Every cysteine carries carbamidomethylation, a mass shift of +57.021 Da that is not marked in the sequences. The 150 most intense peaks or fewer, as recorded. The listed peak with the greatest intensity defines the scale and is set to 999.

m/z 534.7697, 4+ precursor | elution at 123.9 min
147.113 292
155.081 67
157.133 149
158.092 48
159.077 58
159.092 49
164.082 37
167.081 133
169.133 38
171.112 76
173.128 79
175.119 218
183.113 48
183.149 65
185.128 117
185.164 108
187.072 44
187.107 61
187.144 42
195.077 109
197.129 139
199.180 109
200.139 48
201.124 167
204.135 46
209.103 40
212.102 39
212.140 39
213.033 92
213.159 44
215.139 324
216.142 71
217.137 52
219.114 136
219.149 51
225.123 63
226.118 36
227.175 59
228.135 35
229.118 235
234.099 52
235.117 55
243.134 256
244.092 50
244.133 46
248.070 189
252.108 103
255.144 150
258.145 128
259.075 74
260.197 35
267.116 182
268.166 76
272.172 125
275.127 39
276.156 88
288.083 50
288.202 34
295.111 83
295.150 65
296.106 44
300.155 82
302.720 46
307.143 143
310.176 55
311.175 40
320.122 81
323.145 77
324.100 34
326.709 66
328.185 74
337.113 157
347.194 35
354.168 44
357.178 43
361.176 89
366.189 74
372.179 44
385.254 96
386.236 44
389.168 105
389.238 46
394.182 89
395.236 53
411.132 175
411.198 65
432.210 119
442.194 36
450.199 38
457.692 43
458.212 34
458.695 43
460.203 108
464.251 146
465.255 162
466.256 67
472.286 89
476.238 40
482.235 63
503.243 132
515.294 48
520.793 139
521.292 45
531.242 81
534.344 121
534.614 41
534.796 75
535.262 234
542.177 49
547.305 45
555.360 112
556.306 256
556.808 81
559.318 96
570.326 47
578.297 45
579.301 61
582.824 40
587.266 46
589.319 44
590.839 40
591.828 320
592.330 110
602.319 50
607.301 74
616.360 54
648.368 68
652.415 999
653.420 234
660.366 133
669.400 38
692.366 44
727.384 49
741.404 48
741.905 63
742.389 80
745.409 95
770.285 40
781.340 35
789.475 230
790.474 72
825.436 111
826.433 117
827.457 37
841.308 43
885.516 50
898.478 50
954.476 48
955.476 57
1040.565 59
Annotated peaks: {"175.119": "y1", "272.172": "y2", "385.254": "y3", "555.360": "y5", "652.415": "y6", "326.709": "y6++", "789.475": "y7", "395.236": "y7++", "1040.565": "y10", "520.793": "y10++", "556.306": "y11++", "591.828": "y12++", "648.368": "y13++", "741.404": "y15++", "248.070": "b2", "411.132": "b3", "542.177": "b4", "770.285": "b6", "841.308": "b7", "158.092": "y1-NH3", "255.144": "y2-NH3", "252.108": "internal-GGH", "268.166": "internal-PGI", "300.155": "internal-LDA", "323.145": "internal-AGGH", "372.179": "internal-HHP", "389.168": "internal-GGHH", "521.292": "y10++ iso1", "556.808": "y11++ iso1", "592.330": "y12++ iso1", "653.420": "y6 iso1", "741.905": "y15++ iso1", "790.474": "y7 iso1"}
Ranked matches: {"SCYMLDALAAGGHHPGILPR": "99%"}
Mods: only the fixed ones; Calculated monoisotopic mass: 2135.0404 Da; Precursor mass error: +4.3 ppm; Intensity explained: 33%; Bond coverage: 15 of 19; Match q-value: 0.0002; Protein: Cyclin-Y (cyy-1, P34624); Position in protein: 93-112; Neutral mass: 2135.050 Da

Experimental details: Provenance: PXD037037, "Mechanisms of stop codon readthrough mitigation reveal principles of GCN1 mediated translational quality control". Species in the dataset: Caenorhabditis elegans and Homo sapiens. Cleaved with trypsin. Instrument: Q Exactive HF; fragmentation: HCD.